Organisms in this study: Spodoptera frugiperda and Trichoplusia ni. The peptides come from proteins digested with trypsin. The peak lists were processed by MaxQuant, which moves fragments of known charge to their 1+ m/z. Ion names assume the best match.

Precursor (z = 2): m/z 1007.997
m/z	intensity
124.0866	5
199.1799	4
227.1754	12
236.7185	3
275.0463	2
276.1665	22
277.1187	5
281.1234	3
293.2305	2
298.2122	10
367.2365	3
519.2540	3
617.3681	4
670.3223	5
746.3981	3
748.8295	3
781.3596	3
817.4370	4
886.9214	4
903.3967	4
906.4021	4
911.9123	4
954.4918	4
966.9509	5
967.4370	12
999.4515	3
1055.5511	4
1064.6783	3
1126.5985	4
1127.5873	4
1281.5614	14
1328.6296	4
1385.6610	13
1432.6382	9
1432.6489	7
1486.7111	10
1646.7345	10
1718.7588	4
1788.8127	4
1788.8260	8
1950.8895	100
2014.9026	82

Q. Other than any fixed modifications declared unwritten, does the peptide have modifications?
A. Yes. What should be reported: carbamidomethylation on C5.

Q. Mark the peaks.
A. 199.1799 a2, 227.1754 b2, 276.1665 y2, 298.2122 b3, 617.3681 y5, 746.3981 y6, 817.4370 y7, 954.4918 y8, 1055.5511 y9, 1126.5985 y10, 1328.6296 y12, 1385.6610 y13, 1486.7111 y14, 1646.7345 y15, 1788.8127 y17

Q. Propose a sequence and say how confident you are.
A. LLAAC[Carbamidomethyl]TGSDATHAELLDTR (99%)

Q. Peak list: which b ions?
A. b2 and b3.

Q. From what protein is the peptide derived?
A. Protein DIS3 homolog (LOC113500872, A0A7E5WAB7, Trichoplusia ni), residues 795 to 813.